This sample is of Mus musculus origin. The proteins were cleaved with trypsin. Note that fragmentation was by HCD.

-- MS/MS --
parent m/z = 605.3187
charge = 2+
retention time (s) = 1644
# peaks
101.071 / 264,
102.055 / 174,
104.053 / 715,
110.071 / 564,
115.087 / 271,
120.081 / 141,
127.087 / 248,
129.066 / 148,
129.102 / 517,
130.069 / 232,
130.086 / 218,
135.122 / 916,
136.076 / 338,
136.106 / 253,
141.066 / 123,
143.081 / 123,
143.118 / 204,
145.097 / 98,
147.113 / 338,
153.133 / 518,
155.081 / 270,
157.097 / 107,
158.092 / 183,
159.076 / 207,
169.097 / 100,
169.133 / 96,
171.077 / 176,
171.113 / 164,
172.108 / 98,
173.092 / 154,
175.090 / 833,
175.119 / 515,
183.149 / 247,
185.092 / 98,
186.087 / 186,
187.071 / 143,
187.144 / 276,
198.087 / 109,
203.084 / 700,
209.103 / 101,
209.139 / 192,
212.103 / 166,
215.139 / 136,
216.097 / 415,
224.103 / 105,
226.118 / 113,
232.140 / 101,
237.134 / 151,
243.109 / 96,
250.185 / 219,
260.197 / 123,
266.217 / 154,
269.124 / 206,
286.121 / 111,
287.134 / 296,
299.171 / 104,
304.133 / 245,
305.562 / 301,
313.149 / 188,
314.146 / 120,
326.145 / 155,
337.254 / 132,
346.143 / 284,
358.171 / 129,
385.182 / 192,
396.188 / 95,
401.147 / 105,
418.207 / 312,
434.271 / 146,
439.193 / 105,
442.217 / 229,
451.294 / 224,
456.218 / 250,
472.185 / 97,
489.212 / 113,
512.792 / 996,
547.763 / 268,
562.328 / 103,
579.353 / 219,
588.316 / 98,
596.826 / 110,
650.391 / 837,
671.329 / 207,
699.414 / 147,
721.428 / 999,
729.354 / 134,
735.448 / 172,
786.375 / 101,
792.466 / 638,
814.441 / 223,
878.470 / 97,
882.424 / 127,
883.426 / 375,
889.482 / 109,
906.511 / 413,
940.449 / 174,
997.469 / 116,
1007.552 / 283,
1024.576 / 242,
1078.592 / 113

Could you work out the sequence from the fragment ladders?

Since the precursor at m/z 605.3187 has charge 2+, its neutral mass is 1208.623 Da.

We read the y series from the C-terminus, starting from water plus a proton (19.018):
y1 153.133: +134.115 = K(+6.02)
y2 266.217: +113.084 = L/I
y3 337.254: +71.037 = A
y4 451.294: +114.040 = N
y5 579.353: +128.059 = Q
y6 650.391: +71.038 = A
y7 721.428: +71.037 = A
y8 792.466: +71.038 = A
y9 906.511: +114.045 = N
y10 1007.552: +101.041 = T
y11 1078.592: +71.040 = A
Subtract the last y ion from the whole peptide (MH+): 131.04 = M

In the b series, reading runs from the N-terminus and begins at a proton (1.007):
b2 203.084: +202.077 = maybe A + M, or D + S, or T + T; order not shown
b3 304.133: +101.049 = T
b5 489.212: +185.079 = maybe A + N, or G + Q; order not shown

The matching peptide is MATNAAAQNAIK(+6.02); 1208.628 Da is its calculated mass. The ladders do not distinguish L from I.

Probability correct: 99%
What each peak is: {"101.071": "imm Q", "104.053": "imm M", "135.122": "y1-H2O", "136.106": "y1-NH3", "153.133": "y1", "175.090": "a2", "203.084": "b2", "266.217": "y2", "269.124": "internal ATN-H2O", "286.121": "b3-H2O", "287.134": "internal ATN", "299.171": "internal NAI", "304.133": "b3", "314.146": "internal AQN", "337.254": "y3", "358.171": "internal ATNA", "385.182": "internal AAQN", "401.147": "b4-NH3", "434.271": "y4-NH3", "451.294": "y4", "472.185": "b5-NH3", "489.212": "b5", "562.328": "y5-NH3", "579.353": "y5", "650.391": "y6", "721.428": "y7", "792.466": "y8", "889.482": "y9-NH3", "906.511": "y9", "1007.552": "y10", "1078.592": "y11"}